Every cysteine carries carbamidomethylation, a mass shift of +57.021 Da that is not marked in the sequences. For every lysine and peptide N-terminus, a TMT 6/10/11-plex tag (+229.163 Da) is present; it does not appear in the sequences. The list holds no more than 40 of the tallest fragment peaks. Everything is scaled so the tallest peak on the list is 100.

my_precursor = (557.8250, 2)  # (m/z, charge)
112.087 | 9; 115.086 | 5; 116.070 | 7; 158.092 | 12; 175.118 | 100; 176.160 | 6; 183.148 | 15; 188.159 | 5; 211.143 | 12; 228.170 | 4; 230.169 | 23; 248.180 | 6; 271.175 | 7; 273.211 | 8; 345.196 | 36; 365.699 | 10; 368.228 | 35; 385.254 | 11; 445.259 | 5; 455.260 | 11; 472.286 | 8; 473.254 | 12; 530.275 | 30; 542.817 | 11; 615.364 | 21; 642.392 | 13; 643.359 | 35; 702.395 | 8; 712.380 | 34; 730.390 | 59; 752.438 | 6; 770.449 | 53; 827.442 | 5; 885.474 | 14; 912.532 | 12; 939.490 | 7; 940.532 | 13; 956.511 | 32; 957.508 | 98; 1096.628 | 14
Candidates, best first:
  DQGISPLR	secure
PTMs: only the fixed ones
Chemical formula: C45[13C]4H84N13[15N]O15
Monoisotopic mass: 1113.6345 Da
Backbone bonds with an ion: 7 of 7
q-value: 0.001
Neutral mass: 1113.635 Da
Residues the ladder does not order: none
Peak identities:
112.087 → immonium R-NH3
158.092 → y1-NH3
175.118 → y1
183.148 → internal PL-CO
211.143 → internal PL
230.169 → intact tag
271.175 → y2-NH3
345.196 → b1
368.228 → y3-NH3
385.254 → y3
445.259 → a2
455.260 → y4-NH3
472.286 → y4
473.254 → b2
530.275 → b3
615.364 → a4
642.392 → y6
643.359 → b4
702.395 → a5
712.380 → b5-H2O
730.390 → b5
752.438 → y7-H2O
770.449 → y7
827.442 → b6
912.532 → a7
940.532 → b7

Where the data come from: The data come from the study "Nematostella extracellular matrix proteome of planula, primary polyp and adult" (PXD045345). The biological source of the sample is Nematostella vectensis. Conditions of this sample: material: decellularized mesoglea (extracellular matrix). Cleavage enzyme: trypsin. Analysis was carried out on Q Exactive.